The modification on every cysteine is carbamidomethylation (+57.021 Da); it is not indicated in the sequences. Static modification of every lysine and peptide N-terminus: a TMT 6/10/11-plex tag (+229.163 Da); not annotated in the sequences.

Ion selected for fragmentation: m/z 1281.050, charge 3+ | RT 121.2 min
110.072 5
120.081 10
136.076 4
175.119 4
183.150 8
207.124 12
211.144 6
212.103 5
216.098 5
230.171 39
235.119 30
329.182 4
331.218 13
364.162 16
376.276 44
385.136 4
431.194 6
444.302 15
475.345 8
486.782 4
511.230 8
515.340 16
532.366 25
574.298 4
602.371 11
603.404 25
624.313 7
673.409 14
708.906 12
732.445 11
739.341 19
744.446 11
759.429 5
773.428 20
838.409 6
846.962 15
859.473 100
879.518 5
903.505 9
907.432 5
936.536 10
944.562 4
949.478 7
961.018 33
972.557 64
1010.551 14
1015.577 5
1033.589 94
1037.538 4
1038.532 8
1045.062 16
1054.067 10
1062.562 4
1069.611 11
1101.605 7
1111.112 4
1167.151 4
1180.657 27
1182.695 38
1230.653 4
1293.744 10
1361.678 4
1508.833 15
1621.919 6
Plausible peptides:
* TIASAADIPLPHEFLDVSLISQLFPGFEAGVK [almost certain, 99%]
Calculated monoisotopic mass: 3840.1119 Da | From protein: Photosystem I P700 chlorophyll a apoprotein A1 (psaA, Q31LJ0) | Location: 242-273 | Organism: Synechococcus elongatus | Neutral mass: 3840.128 Da | Residues whose order the peaks leave open: P11-H12, S21-Q22
Explained peaks:
110.072 5 immonium H
120.081 10 immonium F
136.076 4 n/a
175.119 4 n/a
183.150 8 int(IP-CO)
207.124 12 int(PH-CO)
211.144 6 int(IP)
212.103 5 n/a
216.098 5 int(SQ)
230.171 39 intact tag
235.119 30 int(PH)
329.182 4 int(ISQ)
331.218 13 b1
364.162 16 int(PHE)
376.276 44 y1
385.136 4 n/a
431.194 6 int(PGFE)
444.302 15 b2
475.345 8 y2
486.782 4 n/a
511.230 8 int(PHEF)
515.340 16 b3
532.366 25 y3
574.298 4 int(PLPHE)
602.371 11 b4
603.404 25 y4
624.313 7 int(PHEFL)
673.409 14 b5
708.906 12 b12 2+
732.445 11 y5
739.341 19 int(PHEFLD)
744.446 11 b6
759.429 5 n/a
773.428 20 b13 2+
838.409 6 n/a
846.962 15 b14 2+
859.473 100 b7
879.518 5 y6
903.505 9 b15 2+
907.432 5 n/a
936.536 10 y7
944.562 4 a8
949.478 7 n/a
961.018 33 b16 2+
972.557 64 b8
1010.551 14 b17 2+
1015.577 5 y8-H2O
1033.589 94 y8
1037.538 4 n/a
1038.532 8 n/a
1045.062 16 b18-H2O 2+
1054.067 10 b18 2+
1062.562 4 n/a
1069.611 11 b9
1101.605 7 b19-H2O 2+
1111.112 4 n/a
1167.151 4 b20 2+
1180.657 27 y9
1182.695 38 b10
1230.653 4 n/a
1293.744 10 y10
1361.678 4 n/a
1508.833 15 y12
1621.919 6 y13

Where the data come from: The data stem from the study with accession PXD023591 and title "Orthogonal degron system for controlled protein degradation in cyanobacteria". The sample under study is from Synechococcus elongatus PCC 7942 = FACHB-805. Digestion protease: trypsin.